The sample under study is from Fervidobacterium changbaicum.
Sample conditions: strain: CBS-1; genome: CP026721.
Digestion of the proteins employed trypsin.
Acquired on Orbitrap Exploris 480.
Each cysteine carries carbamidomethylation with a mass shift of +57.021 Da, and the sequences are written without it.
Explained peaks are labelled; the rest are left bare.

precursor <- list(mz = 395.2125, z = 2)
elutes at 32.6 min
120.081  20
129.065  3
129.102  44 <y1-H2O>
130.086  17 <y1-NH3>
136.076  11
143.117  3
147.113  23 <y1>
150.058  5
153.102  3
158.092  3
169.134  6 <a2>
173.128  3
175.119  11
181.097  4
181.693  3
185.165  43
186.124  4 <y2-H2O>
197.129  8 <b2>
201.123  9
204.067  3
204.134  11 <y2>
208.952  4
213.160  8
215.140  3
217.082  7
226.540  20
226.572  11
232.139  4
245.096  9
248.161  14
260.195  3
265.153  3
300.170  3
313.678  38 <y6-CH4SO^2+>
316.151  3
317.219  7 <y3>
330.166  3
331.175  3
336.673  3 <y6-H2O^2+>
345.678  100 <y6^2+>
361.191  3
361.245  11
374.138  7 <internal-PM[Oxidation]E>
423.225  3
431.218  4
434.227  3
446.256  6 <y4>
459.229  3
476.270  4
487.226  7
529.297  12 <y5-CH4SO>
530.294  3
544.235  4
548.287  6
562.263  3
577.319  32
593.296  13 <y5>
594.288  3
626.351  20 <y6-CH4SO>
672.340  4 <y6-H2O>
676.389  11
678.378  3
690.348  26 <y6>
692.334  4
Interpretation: VPM[Oxidation]ELGK (confidence 0.99)
Elemental formula: C34H60N8O11S; Calculated mass: 788.4102 Da; Precursor mass error: +0.3 ppm; Intensity explained: 52%; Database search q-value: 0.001; From protein: M42 family peptidase (CBS1_07220, A0AAE5XCM4); Organism: Fervidobacterium changbaicum; Stretches of unproven order: none